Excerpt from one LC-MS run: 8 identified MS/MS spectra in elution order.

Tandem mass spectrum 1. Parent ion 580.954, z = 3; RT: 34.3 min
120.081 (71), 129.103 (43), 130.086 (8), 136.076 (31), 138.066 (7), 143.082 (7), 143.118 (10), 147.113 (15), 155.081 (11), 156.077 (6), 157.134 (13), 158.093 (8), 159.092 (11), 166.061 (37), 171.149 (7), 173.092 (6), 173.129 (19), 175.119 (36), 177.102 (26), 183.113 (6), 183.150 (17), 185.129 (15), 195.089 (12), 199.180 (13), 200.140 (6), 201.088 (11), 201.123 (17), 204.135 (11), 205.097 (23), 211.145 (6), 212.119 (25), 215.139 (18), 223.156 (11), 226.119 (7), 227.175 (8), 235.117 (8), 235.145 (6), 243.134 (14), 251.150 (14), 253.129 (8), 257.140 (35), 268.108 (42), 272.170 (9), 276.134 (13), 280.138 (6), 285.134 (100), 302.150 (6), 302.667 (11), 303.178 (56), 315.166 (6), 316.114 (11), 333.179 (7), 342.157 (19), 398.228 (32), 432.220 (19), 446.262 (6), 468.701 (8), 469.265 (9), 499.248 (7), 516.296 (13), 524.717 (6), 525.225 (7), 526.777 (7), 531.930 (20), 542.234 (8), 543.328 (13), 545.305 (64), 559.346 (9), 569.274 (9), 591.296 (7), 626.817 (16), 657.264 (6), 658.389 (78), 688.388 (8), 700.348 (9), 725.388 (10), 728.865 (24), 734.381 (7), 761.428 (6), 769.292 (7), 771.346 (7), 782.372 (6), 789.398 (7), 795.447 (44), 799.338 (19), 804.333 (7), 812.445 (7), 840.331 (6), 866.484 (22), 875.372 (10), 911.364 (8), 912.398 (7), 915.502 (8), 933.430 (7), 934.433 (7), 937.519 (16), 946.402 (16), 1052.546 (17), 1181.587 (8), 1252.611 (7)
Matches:
* FHGFAEDAAHLLEQR 99%
PTMs: none; Explained intensity: 60%; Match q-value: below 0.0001
Annotated peaks: 175.119 = y1 | 303.178 = y2 | 432.220 = y3 | 545.305 = y4 | 658.389 = y5 | 795.447 = y6 | 398.228 = y6^2 | 866.484 = y7 | 937.519 = y8 | 469.265 = y8^2 | 1052.546 = y9 | 526.777 = y9^2 | 1181.587 = y10 | 591.296 = y10^2 | 1252.611 = y11 | 626.817 = y11^2 | 700.348 = y12^2 | 728.865 = y13^2 | 531.930 = y14^3 | 285.134 = b2 | 342.157 = b3 | 804.333 = b7 | 875.372 = b8 | 946.402 = b9 | 542.234 = b10^2 | 158.093 = y1-NH3 | 257.140 = a2 | 143.082 = int. AA | 173.092 = int. AE-CO | 177.102 = int. GF-CO | 195.089 = int. HG | 199.180 = int. LL-CO | 201.088 = int. AE | 205.097 = int. GF | 215.139 = int. LE-CO | 223.156 = int. HL-CO | 227.175 = int. LL | 243.134 = int. LE | 251.150 = int. HL | 276.134 = int. GFA | 280.138 = int. AAH | 316.114 = int. AED | 120.081 = imm. F

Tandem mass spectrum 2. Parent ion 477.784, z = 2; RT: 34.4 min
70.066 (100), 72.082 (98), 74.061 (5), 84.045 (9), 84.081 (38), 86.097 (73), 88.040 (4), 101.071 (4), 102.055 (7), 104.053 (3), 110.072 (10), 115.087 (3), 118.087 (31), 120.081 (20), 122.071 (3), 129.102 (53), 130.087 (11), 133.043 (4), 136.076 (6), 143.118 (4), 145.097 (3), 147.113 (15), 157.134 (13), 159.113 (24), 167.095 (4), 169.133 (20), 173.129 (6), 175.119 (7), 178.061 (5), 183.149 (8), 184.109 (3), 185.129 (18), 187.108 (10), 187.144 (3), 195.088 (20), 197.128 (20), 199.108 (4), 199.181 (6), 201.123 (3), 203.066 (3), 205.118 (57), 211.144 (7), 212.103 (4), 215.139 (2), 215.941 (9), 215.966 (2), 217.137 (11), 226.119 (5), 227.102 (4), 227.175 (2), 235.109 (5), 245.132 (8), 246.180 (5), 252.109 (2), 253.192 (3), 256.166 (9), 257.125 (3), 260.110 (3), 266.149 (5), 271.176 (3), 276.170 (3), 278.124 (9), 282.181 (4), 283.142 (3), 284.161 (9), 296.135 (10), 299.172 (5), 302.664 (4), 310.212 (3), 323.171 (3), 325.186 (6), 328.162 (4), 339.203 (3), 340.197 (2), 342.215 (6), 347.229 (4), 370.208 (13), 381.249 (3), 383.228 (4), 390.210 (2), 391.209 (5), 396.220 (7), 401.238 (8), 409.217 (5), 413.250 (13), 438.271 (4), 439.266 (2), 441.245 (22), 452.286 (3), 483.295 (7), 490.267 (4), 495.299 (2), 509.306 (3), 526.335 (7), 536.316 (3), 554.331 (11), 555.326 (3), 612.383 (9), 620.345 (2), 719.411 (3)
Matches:
* IAAAGGLPVSV 99%
PTMs: none; Explained intensity: 54%; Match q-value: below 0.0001
Annotated peaks: 118.087 = y1 | 205.118 = y2 | 401.238 = y4 | 185.129 = b2 | 256.166 = b3 | 441.245 = b6 | 554.331 = b7 | 187.108 = y2-H2O | 383.228 = y4-H2O | 536.316 = b7-H2O | 157.134 = a2 | 413.250 = a6 | 526.335 = a7 | 169.133 = int. PV-CO | 183.149 = int. LP-CO | 197.128 = int. PV | 211.144 = int. LP | 257.125 = int. AAGG | 266.149 = int. PVS-H2O | 284.161 = int. PVS | 299.172 = int. AGGL | 310.212 = int. LPV | 325.186 = int. GGLP | 70.066 = imm. P | 72.082 = imm. V | 86.097 = imm. L/I

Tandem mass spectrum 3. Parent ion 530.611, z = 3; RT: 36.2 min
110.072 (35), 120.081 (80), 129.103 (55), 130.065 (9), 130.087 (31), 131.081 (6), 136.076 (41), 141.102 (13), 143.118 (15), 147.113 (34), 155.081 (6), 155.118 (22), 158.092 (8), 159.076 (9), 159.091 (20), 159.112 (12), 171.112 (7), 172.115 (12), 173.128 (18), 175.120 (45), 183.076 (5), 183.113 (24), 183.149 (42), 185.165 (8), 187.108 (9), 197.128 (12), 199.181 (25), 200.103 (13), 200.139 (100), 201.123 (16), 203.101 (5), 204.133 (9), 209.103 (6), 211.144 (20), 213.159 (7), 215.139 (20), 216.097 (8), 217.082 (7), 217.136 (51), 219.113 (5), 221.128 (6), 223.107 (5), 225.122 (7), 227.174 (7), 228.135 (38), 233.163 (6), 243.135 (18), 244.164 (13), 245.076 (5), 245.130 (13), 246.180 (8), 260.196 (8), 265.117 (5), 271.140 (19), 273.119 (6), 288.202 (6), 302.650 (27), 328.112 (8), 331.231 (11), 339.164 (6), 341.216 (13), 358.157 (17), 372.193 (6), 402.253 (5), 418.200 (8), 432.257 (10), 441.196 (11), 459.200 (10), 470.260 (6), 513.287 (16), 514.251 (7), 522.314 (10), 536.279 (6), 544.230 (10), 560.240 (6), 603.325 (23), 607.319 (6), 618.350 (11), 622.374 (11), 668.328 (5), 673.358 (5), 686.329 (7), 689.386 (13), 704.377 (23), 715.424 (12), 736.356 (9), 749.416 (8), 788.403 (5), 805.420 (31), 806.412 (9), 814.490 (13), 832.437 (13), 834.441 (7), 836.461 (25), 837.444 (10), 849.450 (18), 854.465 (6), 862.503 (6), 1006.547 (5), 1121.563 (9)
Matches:
* NILEDTVTTGNWVK 99%
PTMs: none; Explained intensity: 28%; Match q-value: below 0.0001
Annotated peaks: 147.113 = y1 | 246.180 = y2 | 432.257 = y3 | 603.325 = y5 | 704.377 = y6 | 805.420 = y7 | 228.135 = b2 | 341.216 = b3 | 470.260 = b4 | 686.329 = b6 | 129.103 = y1-H2O | 130.087 = y1-NH3 | 788.403 = y7-NH3 | 668.328 = b6-H2O | 200.139 = a2 | 273.119 = int. TGN | 459.200 = int. TGNW | 159.091 = imm. W

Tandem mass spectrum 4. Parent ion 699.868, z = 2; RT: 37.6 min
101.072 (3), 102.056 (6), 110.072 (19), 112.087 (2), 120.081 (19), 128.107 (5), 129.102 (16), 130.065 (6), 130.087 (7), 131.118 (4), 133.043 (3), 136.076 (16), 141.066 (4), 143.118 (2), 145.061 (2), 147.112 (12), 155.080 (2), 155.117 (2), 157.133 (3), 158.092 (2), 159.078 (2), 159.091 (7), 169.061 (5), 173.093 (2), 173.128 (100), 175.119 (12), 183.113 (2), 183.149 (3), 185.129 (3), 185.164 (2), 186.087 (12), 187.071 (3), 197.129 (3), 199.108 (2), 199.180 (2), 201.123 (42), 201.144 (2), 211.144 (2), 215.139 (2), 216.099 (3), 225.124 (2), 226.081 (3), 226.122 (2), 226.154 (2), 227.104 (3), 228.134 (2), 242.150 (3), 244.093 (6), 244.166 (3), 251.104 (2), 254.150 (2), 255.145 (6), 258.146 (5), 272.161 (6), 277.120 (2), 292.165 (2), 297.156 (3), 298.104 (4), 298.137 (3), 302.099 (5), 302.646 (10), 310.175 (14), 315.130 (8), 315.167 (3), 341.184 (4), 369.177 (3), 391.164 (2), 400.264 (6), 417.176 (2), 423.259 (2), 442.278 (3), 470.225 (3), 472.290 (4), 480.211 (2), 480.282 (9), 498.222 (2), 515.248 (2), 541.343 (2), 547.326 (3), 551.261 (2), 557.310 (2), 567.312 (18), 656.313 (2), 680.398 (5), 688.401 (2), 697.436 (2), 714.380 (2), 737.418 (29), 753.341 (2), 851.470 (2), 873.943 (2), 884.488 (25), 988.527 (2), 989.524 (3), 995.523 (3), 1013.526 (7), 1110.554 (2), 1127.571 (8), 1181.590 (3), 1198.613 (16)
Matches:
* SIANEFGLSGLYK 99%
PTMs: none; Explained intensity: 68%; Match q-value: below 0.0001
Annotated peaks: 147.112 = y1 | 310.175 = y2 | 423.259 = y3 | 480.282 = y4 | 567.312 = y5 | 680.398 = y6 | 737.418 = y7 | 884.488 = y8 | 1013.526 = y9 | 1127.571 = y10 | 1198.613 = y11 | 201.123 = b2 | 272.161 = b3 | 515.248 = b5 | 129.102 = y1-H2O | 130.087 = y1-NH3 | 292.165 = y2-H2O | 995.523 = y9-H2O | 1110.554 = y10-NH3 | 1181.590 = y11-NH3 | 183.113 = b2-H2O | 254.150 = b3-H2O | 369.177 = b4-NH3 | 498.222 = b5-NH3 | 173.128 = a2 | 244.166 = a3 | 145.061 = int. SG | 157.133 = int. IA-CO | 158.092 = int. AN-CO | 185.129 = int. IA | 186.087 = int. AN | 216.099 = int. NE-CO | 226.081 = int. NE-H2O | 244.093 = int. NE | 258.146 = int. GLS | 277.120 = int. EF | 315.130 = int. ANE | 315.167 = int. GLSG | 102.056 = imm. E | 120.081 = imm. F | 136.076 = imm. Y

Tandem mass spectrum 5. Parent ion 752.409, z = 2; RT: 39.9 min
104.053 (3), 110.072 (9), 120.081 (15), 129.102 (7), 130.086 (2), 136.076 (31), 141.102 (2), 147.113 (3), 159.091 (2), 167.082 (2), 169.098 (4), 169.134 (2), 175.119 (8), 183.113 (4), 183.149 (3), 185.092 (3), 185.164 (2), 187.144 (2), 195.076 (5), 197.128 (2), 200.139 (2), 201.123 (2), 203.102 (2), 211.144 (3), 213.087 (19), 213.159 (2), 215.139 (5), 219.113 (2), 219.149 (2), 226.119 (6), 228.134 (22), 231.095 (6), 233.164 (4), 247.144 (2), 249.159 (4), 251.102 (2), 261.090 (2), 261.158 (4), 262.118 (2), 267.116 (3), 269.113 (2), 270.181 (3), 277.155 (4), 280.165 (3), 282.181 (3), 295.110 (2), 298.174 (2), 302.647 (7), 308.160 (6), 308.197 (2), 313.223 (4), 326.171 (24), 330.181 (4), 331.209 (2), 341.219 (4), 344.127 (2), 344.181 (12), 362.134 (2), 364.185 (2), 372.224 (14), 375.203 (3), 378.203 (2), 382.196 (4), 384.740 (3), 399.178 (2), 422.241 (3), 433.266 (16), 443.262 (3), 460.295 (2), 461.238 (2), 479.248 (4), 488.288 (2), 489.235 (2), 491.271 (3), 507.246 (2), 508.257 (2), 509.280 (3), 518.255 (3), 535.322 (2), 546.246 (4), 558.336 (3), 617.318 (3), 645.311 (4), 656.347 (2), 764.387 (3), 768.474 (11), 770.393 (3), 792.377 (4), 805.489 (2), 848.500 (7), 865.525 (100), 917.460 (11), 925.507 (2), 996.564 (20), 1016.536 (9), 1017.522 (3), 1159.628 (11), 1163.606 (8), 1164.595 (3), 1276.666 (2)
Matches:
* AGVLFVFNFHPQK 99%
PTMs: none; Explained intensity: 22%; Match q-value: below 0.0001
Annotated peaks: 147.113 = y1 | 372.224 = y3 | 509.280 = y4 | 656.347 = y5 | 770.393 = y6 | 917.460 = y7 | 1016.536 = y8 | 1163.606 = y9 | 1276.666 = y10 | 228.134 = b3 | 341.219 = b4 | 488.288 = b5 | 129.102 = y1-H2O | 130.086 = y1-NH3 | 491.271 = y4-H2O | 200.139 = a3 | 313.223 = a4 | 460.295 = a5 | 110.072 = imm. H | 120.081 = imm. F
Likely also present: ETLYMPPINIGVR (2+, m/z 751.91): 175.119 = y1 | 231.095 = b2 | 331.209 = y3 | 344.181 = b3 | 507.246 = b4 | 558.336 = y5 | 768.474 = y7 | 865.525 = y8 | 996.564 = y9 | 1159.628 = y10

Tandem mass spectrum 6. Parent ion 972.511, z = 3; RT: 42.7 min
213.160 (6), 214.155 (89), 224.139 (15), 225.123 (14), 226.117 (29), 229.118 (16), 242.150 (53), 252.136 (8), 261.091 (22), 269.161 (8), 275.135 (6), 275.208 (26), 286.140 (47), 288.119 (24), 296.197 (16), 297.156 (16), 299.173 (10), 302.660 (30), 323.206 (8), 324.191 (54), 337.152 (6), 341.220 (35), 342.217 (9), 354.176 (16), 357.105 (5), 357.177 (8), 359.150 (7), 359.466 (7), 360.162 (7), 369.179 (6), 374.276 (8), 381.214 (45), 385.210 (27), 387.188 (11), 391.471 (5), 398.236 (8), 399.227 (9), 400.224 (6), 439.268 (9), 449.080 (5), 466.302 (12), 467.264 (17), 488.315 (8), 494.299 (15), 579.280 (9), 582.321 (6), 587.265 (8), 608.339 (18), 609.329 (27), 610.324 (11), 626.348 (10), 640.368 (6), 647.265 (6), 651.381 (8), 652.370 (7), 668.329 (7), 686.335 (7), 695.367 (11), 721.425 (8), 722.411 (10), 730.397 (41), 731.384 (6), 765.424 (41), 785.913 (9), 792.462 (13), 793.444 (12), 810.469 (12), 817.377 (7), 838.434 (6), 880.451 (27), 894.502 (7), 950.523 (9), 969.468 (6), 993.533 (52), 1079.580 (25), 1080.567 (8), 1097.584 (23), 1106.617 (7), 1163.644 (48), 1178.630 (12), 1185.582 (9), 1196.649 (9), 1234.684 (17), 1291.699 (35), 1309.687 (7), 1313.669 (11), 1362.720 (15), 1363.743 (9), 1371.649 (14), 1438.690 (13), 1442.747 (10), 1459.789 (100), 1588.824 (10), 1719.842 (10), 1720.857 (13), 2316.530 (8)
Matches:
* QLVGLDLATGEVMEPAGAGILDNYNVKK 99%
PTMs: none; Explained intensity: 78%; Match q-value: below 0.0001
Annotated peaks: 275.208 = y2 | 374.276 = y3 | 488.315 = y4 | 651.381 = y5 | 765.424 = y6 | 880.451 = y7 | 993.533 = y8 | 1106.617 = y9 | 1163.644 = y10 | 582.321 = y10^2 | 1234.684 = y11 | 1291.699 = y12 | 1362.720 = y13 | 1459.789 = y14 | 730.397 = y14^2 | 1588.824 = y15 | 242.150 = b2 | 341.220 = b3 | 398.236 = b4 | 626.348 = b6 | 810.469 = b8 | 1097.584 = b11 | 1196.649 = b12 | 1442.747 = y14-NH3 | 785.913 = y15-H2O^2 | 224.139 = b2-H2O | 225.123 = b2-NH3 | 323.206 = b3-H2O | 324.191 = b3-NH3 | 381.214 = b4-NH3 | 494.299 = b5-NH3 | 608.339 = b6-H2O | 609.329 = b6-NH3 | 721.425 = b7-H2O | 722.411 = b7-NH3 | 792.462 = b8-H2O | 793.444 = b8-NH3 | 894.502 = b9-NH3 | 950.523 = b10-H2O | 1079.580 = b11-H2O | 1080.567 = b11-NH3 | 1178.630 = b12-H2O | 1309.687 = b13-H2O | 214.155 = a2 | 213.160 = int. LV | 226.117 = int. PAG | 229.118 = int. LD | 261.091 = int. ME | 286.140 = int. GLD | 288.119 = int. TGE | 297.156 = int. PAGA | 299.173 = int. GAGI | 354.176 = int. PAGAG | 385.210 = int. VGLD | 387.188 = int. TGEV | 467.264 = int. PAGAGI

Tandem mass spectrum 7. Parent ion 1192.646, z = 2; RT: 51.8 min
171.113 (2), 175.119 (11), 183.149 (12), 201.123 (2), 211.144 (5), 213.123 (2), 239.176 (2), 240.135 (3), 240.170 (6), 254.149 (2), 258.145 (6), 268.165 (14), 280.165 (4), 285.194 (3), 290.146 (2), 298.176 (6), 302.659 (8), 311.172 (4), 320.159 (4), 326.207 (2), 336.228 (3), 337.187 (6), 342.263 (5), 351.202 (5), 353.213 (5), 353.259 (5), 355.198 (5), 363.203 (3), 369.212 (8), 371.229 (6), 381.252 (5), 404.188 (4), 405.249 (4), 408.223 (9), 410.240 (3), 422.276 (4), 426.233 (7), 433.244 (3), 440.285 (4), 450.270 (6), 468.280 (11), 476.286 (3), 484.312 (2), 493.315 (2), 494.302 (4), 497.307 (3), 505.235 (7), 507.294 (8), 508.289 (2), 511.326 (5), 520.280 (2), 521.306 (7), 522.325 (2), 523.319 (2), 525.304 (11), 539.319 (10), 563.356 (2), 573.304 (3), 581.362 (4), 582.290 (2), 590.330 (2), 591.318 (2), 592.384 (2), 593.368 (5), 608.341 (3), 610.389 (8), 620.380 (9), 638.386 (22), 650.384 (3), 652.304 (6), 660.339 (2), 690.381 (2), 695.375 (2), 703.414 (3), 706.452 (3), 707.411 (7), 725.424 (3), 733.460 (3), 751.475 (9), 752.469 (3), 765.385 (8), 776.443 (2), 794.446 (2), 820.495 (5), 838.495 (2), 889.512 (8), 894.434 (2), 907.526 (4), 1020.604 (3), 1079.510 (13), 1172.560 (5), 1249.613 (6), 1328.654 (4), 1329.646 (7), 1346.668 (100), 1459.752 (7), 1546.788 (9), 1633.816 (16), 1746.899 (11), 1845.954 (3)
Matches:
* IGPLSAVLSSIPGLGQELFTNDR 99%
PTMs: none; Explained intensity: 68%; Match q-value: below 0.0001
Annotated peaks: 175.119 = y1 | 290.146 = y2 | 404.188 = y3 | 505.235 = y4 | 652.304 = y5 | 765.385 = y6 | 894.434 = y7 | 1079.510 = y9 | 1249.613 = y11 | 1346.668 = y12 | 1459.752 = y13 | 1546.788 = y14 | 1633.816 = y15 | 1746.899 = y16 | 1845.954 = y17 | 171.113 = b2 | 268.165 = b3 | 381.252 = b4 | 468.280 = b5 | 539.319 = b6 | 638.386 = b7 | 751.475 = b8 | 838.495 = b9 | 1328.654 = y12-H2O | 1329.646 = y12-NH3 | 450.270 = b5-H2O | 521.306 = b6-H2O | 620.380 = b7-H2O | 733.460 = b8-H2O | 820.495 = b9-H2O | 907.526 = b10-H2O | 1020.604 = b11-H2O | 240.170 = a3 | 440.285 = a5 | 511.326 = a6 | 610.389 = a7 | 183.149 = int. PL-CO | 201.123 = int. LS | 211.144 = int. PL | 240.135 = int. SAV-H2O | 258.145 = int. SAV | 280.165 = int. PLS-H2O | 298.176 = int. PLS | 355.198 = int. GPLS | 369.212 = int. PLSA | 371.229 = int. LSAV | 581.362 = int. PLSAVL | 582.290 = int. PGLGQE

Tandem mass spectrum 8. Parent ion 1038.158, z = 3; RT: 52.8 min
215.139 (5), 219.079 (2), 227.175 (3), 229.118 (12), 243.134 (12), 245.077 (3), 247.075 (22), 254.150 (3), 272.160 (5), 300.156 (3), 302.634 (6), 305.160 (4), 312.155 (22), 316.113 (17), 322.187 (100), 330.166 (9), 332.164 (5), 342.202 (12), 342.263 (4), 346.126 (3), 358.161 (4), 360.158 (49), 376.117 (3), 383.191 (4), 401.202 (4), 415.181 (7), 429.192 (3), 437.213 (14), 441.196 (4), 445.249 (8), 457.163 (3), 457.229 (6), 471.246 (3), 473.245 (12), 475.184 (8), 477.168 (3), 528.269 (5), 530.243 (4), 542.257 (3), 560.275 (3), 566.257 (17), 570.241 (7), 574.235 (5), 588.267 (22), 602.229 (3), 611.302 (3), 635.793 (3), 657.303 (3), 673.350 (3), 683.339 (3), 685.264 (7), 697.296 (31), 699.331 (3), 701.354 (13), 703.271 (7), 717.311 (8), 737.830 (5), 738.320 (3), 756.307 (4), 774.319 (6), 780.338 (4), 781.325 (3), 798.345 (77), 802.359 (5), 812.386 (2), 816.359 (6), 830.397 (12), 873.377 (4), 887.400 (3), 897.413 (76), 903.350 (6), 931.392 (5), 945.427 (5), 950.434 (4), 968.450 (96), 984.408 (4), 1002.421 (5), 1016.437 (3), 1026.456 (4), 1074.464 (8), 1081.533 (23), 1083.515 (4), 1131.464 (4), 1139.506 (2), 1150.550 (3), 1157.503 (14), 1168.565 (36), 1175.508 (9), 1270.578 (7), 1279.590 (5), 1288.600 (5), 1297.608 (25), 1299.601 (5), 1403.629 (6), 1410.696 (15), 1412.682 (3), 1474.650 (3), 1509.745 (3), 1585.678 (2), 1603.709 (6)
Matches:
* MDLIDLEDETIDAEVLESLAVTMEDFR 99%
PTMs: none; Explained intensity: 83%; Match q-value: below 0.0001
Annotated peaks: 322.187 = y2 | 437.213 = y3 | 566.257 = y4 | 697.296 = y5 | 798.345 = y6 | 897.413 = y7 | 968.450 = y8 | 1081.533 = y9 | 1168.565 = y10 | 1297.608 = y11 | 1410.696 = y12 | 247.075 = b2 | 360.158 = b3 | 473.245 = b4 | 588.267 = b5 | 701.354 = b6 | 830.397 = b7 | 945.427 = b8 | 1074.464 = b9 | 1175.508 = b10 | 1288.600 = b11 | 1403.629 = b12 | 1474.650 = b13 | 1603.709 = b14 | 305.160 = y2-NH3 | 780.338 = y6-H2O | 781.325 = y6-NH3 | 950.434 = y8-H2O | 1150.550 = y10-H2O | 1279.590 = y11-H2O | 683.339 = b6-H2O | 812.386 = b7-H2O | 1157.503 = b10-H2O | 1270.578 = b11-H2O | 219.079 = a2 | 332.164 = a3 | 445.249 = a4 | 560.275 = a5 | 215.139 = int. TI | 227.175 = int. LI | 229.118 = int. DL | 243.134 = int. LE | 245.077 = int. ED | 254.150 = int. SLA-H2O | 272.160 = int. SLA | 300.156 = int. IDA | 312.155 = int. TID-H2O | 316.113 = int. DAE | 330.166 = int. TID | 342.202 = int. DLI | 346.126 = int. DET | 358.161 = int. DLE | 376.117 = int. MED | 401.202 = int. TIDA | 415.181 = int. DAEV | 457.229 = int. DLID | 471.246 = int. IDLE | 477.168 = int. TMED

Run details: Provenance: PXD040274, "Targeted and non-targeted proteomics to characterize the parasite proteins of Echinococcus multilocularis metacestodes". This one is from Echinococcus multilocularis. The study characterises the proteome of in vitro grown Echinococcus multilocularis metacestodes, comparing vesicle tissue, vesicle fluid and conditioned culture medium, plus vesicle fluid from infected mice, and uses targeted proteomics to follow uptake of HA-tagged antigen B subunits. Digestion: trypsin. The experiment used HCD for fragmentation.